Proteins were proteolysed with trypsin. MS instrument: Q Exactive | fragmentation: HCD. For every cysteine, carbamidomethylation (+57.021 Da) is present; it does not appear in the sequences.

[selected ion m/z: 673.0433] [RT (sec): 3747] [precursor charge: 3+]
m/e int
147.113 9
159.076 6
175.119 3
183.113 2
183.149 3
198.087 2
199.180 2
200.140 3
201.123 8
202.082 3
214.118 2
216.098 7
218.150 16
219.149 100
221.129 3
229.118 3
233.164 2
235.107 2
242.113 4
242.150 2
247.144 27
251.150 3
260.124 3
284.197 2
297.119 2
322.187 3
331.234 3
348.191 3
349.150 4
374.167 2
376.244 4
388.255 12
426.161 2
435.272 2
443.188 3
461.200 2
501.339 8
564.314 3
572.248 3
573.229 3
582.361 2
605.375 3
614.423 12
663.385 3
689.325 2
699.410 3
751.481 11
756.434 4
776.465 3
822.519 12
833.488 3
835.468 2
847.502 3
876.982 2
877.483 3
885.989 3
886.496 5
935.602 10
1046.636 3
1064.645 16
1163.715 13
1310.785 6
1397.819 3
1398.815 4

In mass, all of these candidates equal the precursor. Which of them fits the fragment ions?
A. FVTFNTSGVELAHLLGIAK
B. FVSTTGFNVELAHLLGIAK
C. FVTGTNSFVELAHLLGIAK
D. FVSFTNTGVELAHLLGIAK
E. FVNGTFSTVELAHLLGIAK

C
Matched b and y ions by option: 17 for A, 15 for B, 21 for C, 15 for D and 15 for E.

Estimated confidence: 99%
Interpreted peaks:
- 147.113: y_1
- 159.076: internal TG
- 198.087: internal TN-H2O
- 200.140: y_2-H2O
- 201.123: y_2-NH3
- 202.082: internal NS
- 216.098: internal TN
- 218.150: y_2
- 219.149: a_2
- 229.118: internal VE
- 235.107: internal SF
- 242.113: internal TGT-H2O
- 242.150: internal GIA
- 247.144: b_2
- 251.150: internal HL
- 260.124: internal TGT
- 284.197: internal LLG
- 322.187: internal LAH
- 331.234: y_3
- 348.191: b_3
- 349.150: internal NSF
- 374.167: internal TGTN
- 376.244: y_7 2+
- 388.255: y_4
- 435.272: internal LAHL
- 501.339: y_5
- 582.361: y_11 2+
- 614.423: y_6
- 689.325: b_7-H2O
- 699.410: y_13 2+
- 751.481: y_7
- 756.434: y_14 2+
- 822.519: y_8
- 835.468: y_16 2+
- 876.982: y_17-H2O 2+
- 877.483: y_17-NH3 2+
- 885.989: y_17 2+
- 886.496: y_17 2+ M+1
- 935.602: y_9
- 1046.636: y_10-H2O
- 1064.645: y_10
- 1163.715: y_11
- 1310.785: y_12
- 1397.819: y_13
- 1398.815: y_13 M+1